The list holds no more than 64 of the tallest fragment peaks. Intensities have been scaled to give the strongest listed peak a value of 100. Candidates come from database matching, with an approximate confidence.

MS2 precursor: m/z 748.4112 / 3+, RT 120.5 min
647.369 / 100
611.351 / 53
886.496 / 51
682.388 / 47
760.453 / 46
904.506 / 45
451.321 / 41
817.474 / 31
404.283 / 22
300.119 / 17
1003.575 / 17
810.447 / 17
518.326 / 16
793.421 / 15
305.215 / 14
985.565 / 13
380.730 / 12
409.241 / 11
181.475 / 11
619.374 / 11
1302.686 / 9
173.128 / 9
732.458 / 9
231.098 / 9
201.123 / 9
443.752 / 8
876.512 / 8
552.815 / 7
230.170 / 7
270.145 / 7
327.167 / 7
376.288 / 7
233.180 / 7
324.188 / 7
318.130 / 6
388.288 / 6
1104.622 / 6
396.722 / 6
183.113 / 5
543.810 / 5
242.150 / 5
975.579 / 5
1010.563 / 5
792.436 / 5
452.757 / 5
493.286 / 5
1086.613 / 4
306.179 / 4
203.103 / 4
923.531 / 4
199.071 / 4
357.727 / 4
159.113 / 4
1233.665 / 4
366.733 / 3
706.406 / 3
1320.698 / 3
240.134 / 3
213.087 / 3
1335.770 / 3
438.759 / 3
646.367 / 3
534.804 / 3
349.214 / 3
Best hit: (tmtpro)-VNQ(deam)IGSVTESLQAC(cam)K(tmtpro)
P(correct): 0.75
Alternative assignments: (tmtpro)-VNQ(deam)IGSVTESIQAC(cam)K(tmtpro) 0.25
Mass alone cannot separate the I and L versions.
Precursor neutral mass: 2242.212 Da
What each peak is (first sequence): 451.321 -> y1, 611.351 -> y2, 306.179 -> y2²⁺, 682.388 -> y3, 810.447 -> y4, 923.531 -> y5, 1010.563 -> y6, 404.283 -> b1, 518.326 -> b2, 647.369 -> b3, 760.453 -> b4, 817.474 -> b5, 904.506 -> b6, 1003.575 -> b7, 1104.622 -> b8, 1233.665 -> b9, 1320.698 -> b10, 792.436 -> y4-H2O, 793.421 -> y4-NH3, 886.496 -> b6-H2O, 985.565 -> b7-H2O, 1086.613 -> b8-H2O, 1302.686 -> b10-H2O, 376.288 -> a1, 619.374 -> a3, 732.458 -> a4, 876.512 -> a6, 975.579 -> a7, 173.128 -> int. VT-CO, 183.113 -> int. VT-H2O, 201.123 -> int. VT, 203.103 -> int. TE-CO, 213.087 -> int. TE-H2O, 231.098 -> int. TE, 242.150 -> int. LQ, 300.119 -> int. TES-H2O, 318.130 -> int. TES, 305.215 -> tag ion

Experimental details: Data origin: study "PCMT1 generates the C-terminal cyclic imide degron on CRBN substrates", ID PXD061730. Organisms in this study: Homo sapiens and Mus musculus. The proteins underwent trypsin digestion. MS/MS on Orbitrap Eclipse, fragmentation by HCD.